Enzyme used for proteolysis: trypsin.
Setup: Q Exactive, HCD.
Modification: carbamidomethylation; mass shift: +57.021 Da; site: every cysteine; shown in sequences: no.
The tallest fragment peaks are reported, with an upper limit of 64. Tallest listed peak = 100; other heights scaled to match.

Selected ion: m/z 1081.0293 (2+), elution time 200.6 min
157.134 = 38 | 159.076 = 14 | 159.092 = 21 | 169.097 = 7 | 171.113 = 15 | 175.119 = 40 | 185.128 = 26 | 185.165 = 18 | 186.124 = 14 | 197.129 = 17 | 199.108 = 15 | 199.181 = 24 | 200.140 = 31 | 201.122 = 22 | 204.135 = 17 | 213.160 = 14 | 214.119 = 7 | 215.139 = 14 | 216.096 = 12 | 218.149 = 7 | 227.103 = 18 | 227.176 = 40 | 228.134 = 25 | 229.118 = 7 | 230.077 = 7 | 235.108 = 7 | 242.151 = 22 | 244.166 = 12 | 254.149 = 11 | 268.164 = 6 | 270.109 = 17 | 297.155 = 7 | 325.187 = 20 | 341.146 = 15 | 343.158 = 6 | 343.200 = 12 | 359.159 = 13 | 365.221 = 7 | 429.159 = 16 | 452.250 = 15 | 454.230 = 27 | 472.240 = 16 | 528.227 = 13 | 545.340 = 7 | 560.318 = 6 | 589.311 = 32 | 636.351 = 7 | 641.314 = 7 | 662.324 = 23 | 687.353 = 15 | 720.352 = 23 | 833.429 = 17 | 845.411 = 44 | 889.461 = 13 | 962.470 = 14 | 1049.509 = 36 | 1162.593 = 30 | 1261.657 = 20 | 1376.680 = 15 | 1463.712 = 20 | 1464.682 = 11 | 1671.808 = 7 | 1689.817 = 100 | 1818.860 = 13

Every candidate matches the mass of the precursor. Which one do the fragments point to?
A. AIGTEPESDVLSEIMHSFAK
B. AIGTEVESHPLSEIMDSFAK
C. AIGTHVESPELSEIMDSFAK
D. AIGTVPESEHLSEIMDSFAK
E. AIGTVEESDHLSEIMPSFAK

AIGTEPESDVLSEIMHSFAK, labeled A. Matches among the b and y ions: 19 for A, 11 for B, 8 for C, 8 for D and 7 for E.

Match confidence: confident, 99%
Marked peaks: a2 157.134, internal GT 159.076, internal IG 171.113, b2 185.128, internal VL-CO 185.165, internal EP-CO 199.108, y2-H2O 200.140, y2-NH3 201.122, internal VL 213.160, y2 218.149, internal EP 227.103, internal SF 235.108, b3 242.151, b4-H2O 325.187, b4 343.200, y3 365.221, internal PESD 429.159, y4 452.250, b5-H2O 454.230, b5 472.240, internal PESDV 528.227, y5 589.311, internal PESDVL 641.314, y6 720.352, y7 833.429, y15++ 845.411, y8 962.470, y9 1049.509, y10 1162.593, y11 1261.657, y12 1376.680, y13 1463.712, y15-H2O 1671.808, y15 1689.817, y16 1818.860